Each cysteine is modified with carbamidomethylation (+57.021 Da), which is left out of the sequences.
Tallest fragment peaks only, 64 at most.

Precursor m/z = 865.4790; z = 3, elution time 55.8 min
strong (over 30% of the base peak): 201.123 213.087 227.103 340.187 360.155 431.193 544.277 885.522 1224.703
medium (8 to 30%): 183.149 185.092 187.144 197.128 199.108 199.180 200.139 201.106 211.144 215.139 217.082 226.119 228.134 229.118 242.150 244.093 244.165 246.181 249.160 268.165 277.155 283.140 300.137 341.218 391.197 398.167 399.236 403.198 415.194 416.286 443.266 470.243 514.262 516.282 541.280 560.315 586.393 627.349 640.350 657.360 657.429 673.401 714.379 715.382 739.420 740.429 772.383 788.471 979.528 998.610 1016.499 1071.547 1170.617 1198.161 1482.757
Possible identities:
#1 VTPDFALIDGNKVPELPMAGLAVVK, 90%
PTMs: none; Molecular formula: C119H196N28O34S; Theoretical neutral mass: 2593.4189 Da; Mass error: -1.5 ppm; Cleavages seen: 9 of 24; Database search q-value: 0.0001; Source protein: Ribonuclease HII (rnhB, B6EJW6)
Ions assigned: b2 (201.123); AGL internal (242.150); y2 (246.181); PMA internal (300.137); PEL internal (340.187); GLAV internal (341.218); PDF internal (360.155); GNKV internal (399.236); DGNK internal (415.194); y4 (416.286); PDFA internal (431.193); y9²⁺ (443.266); PMAGL internal (470.243); PMAGLA internal (541.280); PDFAL internal (544.277); y6 (586.393); PDFALI internal (657.360); y7 (657.429); y8 (788.471); y9 (885.522); y10 (998.610); y12 (1224.703)

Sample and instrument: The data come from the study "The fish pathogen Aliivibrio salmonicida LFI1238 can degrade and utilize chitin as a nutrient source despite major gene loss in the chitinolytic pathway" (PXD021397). The sample was obtained from Aliivibrio salmonicida LFI1238. Recorded for this sample: strain: LFI1238; medium: minimal medium with 1% beta-chitin as sole carbon source; time: mid-exponential phase. The protease here was trypsin. Precursors were fragmented using HCD; instrument: Q Exactive.